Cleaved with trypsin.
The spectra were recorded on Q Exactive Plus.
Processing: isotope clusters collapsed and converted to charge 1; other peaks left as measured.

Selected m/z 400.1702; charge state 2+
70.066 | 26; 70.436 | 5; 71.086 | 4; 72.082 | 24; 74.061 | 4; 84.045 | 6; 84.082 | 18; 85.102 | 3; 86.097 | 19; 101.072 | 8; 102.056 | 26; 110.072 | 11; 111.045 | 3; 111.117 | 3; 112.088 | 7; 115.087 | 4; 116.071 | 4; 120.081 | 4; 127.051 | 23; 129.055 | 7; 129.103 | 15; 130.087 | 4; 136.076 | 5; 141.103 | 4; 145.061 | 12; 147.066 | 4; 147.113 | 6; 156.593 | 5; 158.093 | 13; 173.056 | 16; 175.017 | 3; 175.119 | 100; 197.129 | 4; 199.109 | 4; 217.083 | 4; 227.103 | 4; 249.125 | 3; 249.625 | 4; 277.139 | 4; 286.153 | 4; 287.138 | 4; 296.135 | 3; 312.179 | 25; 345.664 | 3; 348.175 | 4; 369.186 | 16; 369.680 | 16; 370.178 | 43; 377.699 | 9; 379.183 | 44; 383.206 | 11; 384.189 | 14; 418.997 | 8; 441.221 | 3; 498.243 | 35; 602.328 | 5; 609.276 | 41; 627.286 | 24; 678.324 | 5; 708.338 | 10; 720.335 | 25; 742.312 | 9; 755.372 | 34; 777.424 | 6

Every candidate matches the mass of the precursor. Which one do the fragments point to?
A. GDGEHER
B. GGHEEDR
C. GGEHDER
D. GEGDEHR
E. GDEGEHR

Answer: E (GDEGEHR).

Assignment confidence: high
Ions assigned: 84.045 = Imm-E-H2O; 102.056 = Imm-E; 110.072 = Imm-H; 112.088 = Imm-R-NH3; 145.061 = a2; 158.093 = y1-NH3; 173.056 = b2; 175.119 = y1; 249.625 = y4++; 312.179 = y2; 441.221 = y3; 498.243 = y4; 609.276 = y5-H2O; 627.286 = y5; 742.312 = y6